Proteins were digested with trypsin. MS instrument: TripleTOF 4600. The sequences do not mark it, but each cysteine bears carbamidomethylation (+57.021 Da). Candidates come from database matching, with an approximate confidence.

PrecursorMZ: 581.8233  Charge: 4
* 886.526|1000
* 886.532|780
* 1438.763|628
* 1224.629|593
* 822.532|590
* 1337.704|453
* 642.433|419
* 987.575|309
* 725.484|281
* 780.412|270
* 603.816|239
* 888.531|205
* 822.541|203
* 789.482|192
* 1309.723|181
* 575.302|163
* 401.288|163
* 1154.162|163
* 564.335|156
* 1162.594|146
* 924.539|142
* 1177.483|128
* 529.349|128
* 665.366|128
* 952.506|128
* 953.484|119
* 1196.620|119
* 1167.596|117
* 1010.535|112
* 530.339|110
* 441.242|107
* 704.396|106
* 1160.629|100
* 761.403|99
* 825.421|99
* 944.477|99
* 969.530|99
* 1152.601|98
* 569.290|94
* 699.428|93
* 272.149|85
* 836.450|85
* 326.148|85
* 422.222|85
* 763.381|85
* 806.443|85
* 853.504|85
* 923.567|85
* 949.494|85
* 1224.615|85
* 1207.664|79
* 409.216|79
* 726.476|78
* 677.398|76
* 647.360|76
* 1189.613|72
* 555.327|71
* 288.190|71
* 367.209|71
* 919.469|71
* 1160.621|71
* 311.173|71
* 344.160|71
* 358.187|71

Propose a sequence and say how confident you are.
KANHLGM(ox)IAGGTGITPM(ox)LQLIR
Certainty: 99%

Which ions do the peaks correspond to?
b6 2+ (311.173) | y3 (401.288) | b8 2+ (441.242) | y4 (529.349) | b5 (564.335) | b12-H2O 2+ (575.302) | b13-H2O 2+ (603.816) | y5 (642.433) | y7 (886.526) | y8-CH4SO (923.567) | b9 (952.506) | b19-H2O 2+ (953.484) | y8 (987.575) | b20-NH3 2+ (1010.535) | b13-CH4SO (1160.621) | b12 (1167.596) | a13 (1196.620) | b13 (1224.615) | b14 (1337.704) | b15 (1438.763)

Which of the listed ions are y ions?
y3, y4, y5, y7 and y8.

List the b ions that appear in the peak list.
b5, b6, b8, b9, b12, b13, b14 and b15.

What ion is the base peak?
The identity of the m/z 886.526 peak is y7: the last 7 residues (PMLQLIR), charge 1+.

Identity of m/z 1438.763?
Peak at m/z 1438.763, assigned b15: the first 15 residues (KANHLGMIAGGTGIT), charge 1+.